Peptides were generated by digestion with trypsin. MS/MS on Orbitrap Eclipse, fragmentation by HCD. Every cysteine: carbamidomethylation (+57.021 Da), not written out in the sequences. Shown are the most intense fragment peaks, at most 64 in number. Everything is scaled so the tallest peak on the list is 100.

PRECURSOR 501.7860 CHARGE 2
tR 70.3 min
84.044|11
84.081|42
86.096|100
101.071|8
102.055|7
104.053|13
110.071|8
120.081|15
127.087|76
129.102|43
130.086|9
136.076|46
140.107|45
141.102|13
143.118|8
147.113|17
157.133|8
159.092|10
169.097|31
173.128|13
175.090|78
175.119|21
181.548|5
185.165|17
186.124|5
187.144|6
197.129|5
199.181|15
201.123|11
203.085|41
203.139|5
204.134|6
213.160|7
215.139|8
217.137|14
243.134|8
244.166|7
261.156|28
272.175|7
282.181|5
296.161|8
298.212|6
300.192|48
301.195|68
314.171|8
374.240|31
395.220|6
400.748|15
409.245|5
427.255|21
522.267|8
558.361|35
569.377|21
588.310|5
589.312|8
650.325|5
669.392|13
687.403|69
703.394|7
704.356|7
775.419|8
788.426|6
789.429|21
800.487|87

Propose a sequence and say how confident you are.
AMIEK(prop)LGGK 90%

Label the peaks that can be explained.
y(1) (147.113) | y(2) (204.134) | y(3) (261.156) | y(4) (374.240) | y(5) (558.361) | y(6) (687.403) | y(7) (800.487) | y(7)++ (400.748) | b(2) (203.085) | y(1)-H2O (129.102) | y(1)-NH3 (130.086) | y(2)-H2O (186.124) | y(6)-H2O (669.392) | a(2) (175.090) | IE-CO internal (215.139) | IE internal (243.134) | EK(prop)-H2O internal (296.161) | K(prop)L internal (298.212) | EK(prop) internal (314.171) | IEK(prop)-H2O internal (409.245) | IEK(prop) internal (427.255) | E-H2O immonium (84.044) | K-NH3 immonium (84.081) | L/I immonium (86.096) | E immonium (102.055) | M immonium (104.053)

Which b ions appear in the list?
b2.

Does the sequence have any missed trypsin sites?
No.

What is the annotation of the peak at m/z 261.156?
That peak, m/z 261.156, is y(3): the last 3 residues (GGK), charge 1+.

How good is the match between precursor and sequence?
Theoretical m/z = 501.7863, thus error = -0.5 ppm.